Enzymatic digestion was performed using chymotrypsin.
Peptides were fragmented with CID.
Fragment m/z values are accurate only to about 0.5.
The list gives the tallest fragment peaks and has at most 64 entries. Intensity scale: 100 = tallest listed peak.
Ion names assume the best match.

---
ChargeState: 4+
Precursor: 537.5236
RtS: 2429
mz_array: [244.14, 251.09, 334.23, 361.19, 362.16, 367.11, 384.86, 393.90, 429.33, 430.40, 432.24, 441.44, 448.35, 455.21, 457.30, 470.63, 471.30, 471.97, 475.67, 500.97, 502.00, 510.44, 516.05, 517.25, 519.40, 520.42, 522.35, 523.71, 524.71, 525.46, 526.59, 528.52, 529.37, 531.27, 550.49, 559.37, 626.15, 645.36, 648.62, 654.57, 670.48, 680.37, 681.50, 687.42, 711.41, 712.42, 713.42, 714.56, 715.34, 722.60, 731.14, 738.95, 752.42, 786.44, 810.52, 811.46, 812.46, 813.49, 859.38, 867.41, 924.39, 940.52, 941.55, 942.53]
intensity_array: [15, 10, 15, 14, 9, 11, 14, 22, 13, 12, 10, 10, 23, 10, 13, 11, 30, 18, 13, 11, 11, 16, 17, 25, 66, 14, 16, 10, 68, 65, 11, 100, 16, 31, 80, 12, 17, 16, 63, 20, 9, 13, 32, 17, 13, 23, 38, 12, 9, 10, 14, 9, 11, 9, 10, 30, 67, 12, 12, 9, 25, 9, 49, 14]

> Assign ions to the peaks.
| m/z | ion |
|---|---|
| 393.90 | b6++ |
| 517.25 | y4+ |
| 524.71 | b8++ |
| 550.49 | y9++ |
| 559.37 | b4+ |
| 645.36 | y5+ |
| 648.62 | b16+++ |
| 681.50 | y11++ |
| 687.42 | b5+ |
| 731.14 | y12++ |
| 786.44 | b6+ |
| 859.38 | y14++ |

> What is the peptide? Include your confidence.
RLC[+57.0215]EKVFDPQNDKPSKW
ID confidence: near certain, 99%